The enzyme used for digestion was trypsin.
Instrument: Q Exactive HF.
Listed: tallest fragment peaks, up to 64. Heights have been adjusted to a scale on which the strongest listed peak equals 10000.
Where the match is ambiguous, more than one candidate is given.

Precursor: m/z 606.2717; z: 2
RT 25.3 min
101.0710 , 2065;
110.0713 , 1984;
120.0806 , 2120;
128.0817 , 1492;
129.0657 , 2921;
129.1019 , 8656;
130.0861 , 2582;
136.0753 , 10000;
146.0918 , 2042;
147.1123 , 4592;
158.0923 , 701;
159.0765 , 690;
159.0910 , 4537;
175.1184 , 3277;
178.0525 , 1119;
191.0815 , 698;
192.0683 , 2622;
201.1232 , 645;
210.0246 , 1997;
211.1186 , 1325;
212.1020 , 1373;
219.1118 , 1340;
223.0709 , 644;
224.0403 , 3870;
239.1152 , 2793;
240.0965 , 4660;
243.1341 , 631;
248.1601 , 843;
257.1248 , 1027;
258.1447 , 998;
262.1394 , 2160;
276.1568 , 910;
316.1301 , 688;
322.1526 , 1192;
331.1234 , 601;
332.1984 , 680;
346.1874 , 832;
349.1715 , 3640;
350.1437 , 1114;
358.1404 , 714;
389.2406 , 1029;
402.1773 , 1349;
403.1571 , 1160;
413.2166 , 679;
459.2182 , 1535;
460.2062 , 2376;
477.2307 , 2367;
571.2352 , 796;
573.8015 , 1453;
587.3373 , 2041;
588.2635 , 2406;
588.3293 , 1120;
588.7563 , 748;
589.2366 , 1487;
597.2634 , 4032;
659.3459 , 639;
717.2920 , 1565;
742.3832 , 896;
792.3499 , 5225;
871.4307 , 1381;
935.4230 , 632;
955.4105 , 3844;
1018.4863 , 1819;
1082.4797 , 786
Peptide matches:
- QQYWEQSDK, probability 99%
PTMs: none; Chemical formula: C53H74N14O19; Precursor neutral mass: 1210.529 Da
Fragment matches: a1 at 101.0710, y1-H2O at 129.1019, y1-NH3 at 130.0861, Imm-Y at 136.0753, y1 at 147.1123, Imm-W at 159.0910, y4^2 at 239.1152, b2-NH3 at 240.0965, b2 at 257.1248, y2 at 262.1394, internal WE at 316.1301, internal QSD at 331.1234, y3 at 349.1715, b3-H2O at 402.1773, b3-NH3 at 403.1571, y4-H2O at 459.2182, y4-NH3 at 460.2062, y4 at 477.2307, b4-H2O at 588.2635, b4-NH3 at 589.2366, precursor-H2O^2 at 597.2634, b5-H2O at 717.2920, y6 at 792.3499, y7 at 955.4105